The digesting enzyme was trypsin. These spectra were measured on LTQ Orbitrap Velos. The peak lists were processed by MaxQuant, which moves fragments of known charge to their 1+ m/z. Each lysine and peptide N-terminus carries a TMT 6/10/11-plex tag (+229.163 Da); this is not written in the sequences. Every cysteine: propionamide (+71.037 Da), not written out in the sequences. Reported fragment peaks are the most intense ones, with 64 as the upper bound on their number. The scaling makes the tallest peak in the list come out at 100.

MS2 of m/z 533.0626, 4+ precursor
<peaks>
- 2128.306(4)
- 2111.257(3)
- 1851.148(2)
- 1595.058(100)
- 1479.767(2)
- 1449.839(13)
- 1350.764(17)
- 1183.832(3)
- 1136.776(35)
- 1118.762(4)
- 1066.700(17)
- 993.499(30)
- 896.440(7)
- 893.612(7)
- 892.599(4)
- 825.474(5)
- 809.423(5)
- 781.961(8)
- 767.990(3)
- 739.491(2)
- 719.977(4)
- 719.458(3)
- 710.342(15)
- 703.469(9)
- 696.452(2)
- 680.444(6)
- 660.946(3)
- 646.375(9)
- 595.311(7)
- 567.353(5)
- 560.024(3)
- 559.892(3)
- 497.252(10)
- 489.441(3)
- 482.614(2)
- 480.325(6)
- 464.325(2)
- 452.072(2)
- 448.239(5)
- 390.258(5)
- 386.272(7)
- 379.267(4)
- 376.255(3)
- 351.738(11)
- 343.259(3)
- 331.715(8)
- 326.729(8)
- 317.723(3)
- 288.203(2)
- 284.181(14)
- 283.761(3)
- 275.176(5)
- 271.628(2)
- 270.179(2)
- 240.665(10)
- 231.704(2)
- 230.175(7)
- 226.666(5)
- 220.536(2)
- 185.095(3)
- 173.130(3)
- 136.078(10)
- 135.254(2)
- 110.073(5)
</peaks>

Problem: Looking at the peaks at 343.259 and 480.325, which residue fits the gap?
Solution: The observed gap, 137.066, agrees with the residue mass of histidine (H), 137.059.

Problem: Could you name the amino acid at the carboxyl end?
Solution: Arginine, written R.

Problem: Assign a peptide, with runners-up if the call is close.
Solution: LHSLVKPSVDFVCR
Posterior probability: 99%
Not ruled out: none close

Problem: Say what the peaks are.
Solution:
| m/z | ion |
|---|---|
| 110.073 | immonium H |
| 230.175 | cleaved tag |
| 240.665 | b2^2 |
| 275.176 | b3-18^2 |
| 284.181 | b3^2 |
| 331.715 | b4-18^2 |
| 343.259 | b1 |
| 390.258 | b5^2 |
| 448.239 | y3 |
| 480.325 | b2 |
| 497.252 | y8^2 |
| 559.892 | b6-18^2 |
| 567.353 | b3 |
| 595.311 | y4 |
| 680.444 | b4 |
| 710.342 | y5 |
| 767.990 | b10^2 |
| 781.961 | y11^2 |
| 825.474 | y12^2 |
| 896.440 | y7 |
| 993.499 | y8 |
| 1118.762 | b6-18 |
| 1136.776 | b6 |
| 1350.764 | y9 |
| 1449.839 | y10 |

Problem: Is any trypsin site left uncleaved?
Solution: Count: 0.

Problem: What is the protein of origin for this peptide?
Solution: Glutathione S-transferase LANCL1 (Lancl1, O89112), residues 240 to 253.

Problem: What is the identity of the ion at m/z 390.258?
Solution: The peak at m/z 390.258 comes from b5^2, that is, the first 5 residues (LHSLV), charge 2+.